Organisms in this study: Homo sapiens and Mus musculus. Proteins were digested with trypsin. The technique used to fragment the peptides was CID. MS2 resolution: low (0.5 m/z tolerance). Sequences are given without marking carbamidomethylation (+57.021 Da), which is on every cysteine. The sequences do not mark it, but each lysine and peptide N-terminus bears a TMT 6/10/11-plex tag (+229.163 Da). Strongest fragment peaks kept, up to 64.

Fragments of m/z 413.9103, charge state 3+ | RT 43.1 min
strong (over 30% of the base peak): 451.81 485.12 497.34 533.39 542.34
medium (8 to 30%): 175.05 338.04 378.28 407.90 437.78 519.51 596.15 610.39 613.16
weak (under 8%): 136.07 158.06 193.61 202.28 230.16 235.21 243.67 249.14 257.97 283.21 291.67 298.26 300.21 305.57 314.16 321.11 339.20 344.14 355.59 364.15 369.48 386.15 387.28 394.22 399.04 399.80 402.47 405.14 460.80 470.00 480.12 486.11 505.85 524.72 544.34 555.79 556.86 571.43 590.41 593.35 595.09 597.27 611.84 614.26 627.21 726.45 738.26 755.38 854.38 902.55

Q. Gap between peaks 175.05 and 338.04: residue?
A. Here the gap is 162.99, a match for tyrosine (Y) with its residue mass of 163.06.

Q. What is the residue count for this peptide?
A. 7 residues.

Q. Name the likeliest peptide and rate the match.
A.
1. RQLQFYR 99%

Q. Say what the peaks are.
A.
175.05 → y1+
338.04 → y2+
485.12 → y3+
613.16 → y4+
854.38 → y6+
386.15 → b1+
193.61 → b1++
314.16 → b3++
755.38 → b4+
378.28 → b4++
902.55 → b5+
451.81 → b5++
533.39 → b6++
596.15 → y4-NH3+
610.39 → b3-NH3+
407.90 → precursor-H2O+++
136.07 → immonium Y
486.11 → y3+ isotope
597.27 → y4-NH3+ isotope
614.26 → y4+ isotope

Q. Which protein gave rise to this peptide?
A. Voltage-gated potassium channel subunit beta-2 (KCNAB2, Q13303, Homo sapiens), residues 34 to 40; the same sequence is also encoded elsewhere (other genes: 1).

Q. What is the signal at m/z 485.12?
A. The peak at m/z 485.12 belongs to y3+, i.e. the last 3 residues (FYR), charge 1+.